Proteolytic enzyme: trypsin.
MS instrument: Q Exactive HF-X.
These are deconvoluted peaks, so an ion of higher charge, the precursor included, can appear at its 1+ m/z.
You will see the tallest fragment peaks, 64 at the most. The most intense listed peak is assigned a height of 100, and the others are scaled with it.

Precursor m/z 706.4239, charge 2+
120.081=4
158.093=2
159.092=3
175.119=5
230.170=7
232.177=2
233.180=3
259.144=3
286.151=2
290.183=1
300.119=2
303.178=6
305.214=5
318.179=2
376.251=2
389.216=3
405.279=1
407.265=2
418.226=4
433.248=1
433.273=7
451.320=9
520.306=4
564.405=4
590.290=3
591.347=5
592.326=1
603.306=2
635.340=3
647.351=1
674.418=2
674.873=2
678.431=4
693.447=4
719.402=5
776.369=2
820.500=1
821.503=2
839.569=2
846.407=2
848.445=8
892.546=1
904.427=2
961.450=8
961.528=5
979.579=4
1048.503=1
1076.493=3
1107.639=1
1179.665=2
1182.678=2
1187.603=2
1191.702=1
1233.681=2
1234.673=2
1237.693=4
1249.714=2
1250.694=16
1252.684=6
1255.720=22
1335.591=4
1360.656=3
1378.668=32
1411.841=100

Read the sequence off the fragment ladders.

A precursor at m/z 706.4239 with charge 2+ means a neutral mass of 1410.833 Da.

Starting from water plus a proton (19.018), the y series reads from the C-terminus:
y1 451.320: +432.302 = K(+304.21)
y2 564.405: +113.085 = L/I
y3 693.447: +129.042 = E
y4 821.503: +128.056 = Q
y5 892.546: +71.043 = A
y6 979.579: +87.033 = S
Taking the last y ion from MH+ leaves 432.26 = Q with the terminal +304.21

b series (read from the N-terminus; start 1.007, a proton):
b1 433.273: +432.266 = Q with the terminal +304.21
b2 520.306: +87.033 = S
b3 591.347: +71.041 = A
b4 719.402: +128.055 = Q
b5 848.445: +129.043 = E
b6 961.528: +113.083 = L/I
Difference between MH+ less water and the last b ion: 432.30 = K(+304.21)

Assigned peptide [TMTpro]-QSAQELK[TMTpro], theoretical mass 1410.833 Da. Telling L from I takes more than these masses.

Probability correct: 0.99
Peak identities: tag ion 305.214 | a1 405.279 | b1 433.273 | y1 451.320 | b2 520.306 | y2 564.405 | b3 591.347 | y3 693.447 | b4 719.402 | y4 821.503 | b5 848.445 | y5 892.546 | b6 961.528 | y6 979.579 | precursor 1411.841